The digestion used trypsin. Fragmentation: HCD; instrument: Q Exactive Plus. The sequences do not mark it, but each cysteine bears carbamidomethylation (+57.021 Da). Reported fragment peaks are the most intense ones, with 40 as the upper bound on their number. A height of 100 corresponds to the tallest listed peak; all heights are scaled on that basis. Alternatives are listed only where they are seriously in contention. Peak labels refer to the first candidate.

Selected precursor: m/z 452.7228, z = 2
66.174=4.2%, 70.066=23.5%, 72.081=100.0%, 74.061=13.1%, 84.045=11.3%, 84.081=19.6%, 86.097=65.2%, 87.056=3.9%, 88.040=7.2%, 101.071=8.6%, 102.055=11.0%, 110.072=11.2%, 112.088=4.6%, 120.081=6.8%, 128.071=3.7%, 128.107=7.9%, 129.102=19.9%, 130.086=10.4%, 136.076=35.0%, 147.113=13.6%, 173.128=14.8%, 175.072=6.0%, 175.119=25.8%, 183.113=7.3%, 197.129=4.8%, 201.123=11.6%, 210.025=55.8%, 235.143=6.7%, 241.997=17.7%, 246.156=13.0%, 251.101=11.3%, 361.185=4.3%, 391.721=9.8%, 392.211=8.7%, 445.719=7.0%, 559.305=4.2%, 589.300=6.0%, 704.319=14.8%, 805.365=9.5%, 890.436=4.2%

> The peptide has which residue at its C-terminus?
Arginine [R].

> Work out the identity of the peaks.
imm(V) at 72.081; imm(L/I) at 86.097; y1 at 175.119; y6 at 704.319; a2 at 173.128; imm(T) at 74.061; y2 at 246.156; b2 at 201.123; y7 at 805.365; b2-H2O at 183.113; imm(D) at 88.040; y5 at 589.300; imm(R-NH3) at 112.088; y3 at 361.185

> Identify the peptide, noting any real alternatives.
{"VTDLDDAR": "secure"}

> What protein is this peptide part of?
Extracellular tyrosine-protein kinase PKDCC (PKDCC, Q504Y2), residues 293 to 300.

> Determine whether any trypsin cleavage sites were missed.
None were missed.

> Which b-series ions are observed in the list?
b2.

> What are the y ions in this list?
y1, y2, y3, y5, y6 and y7.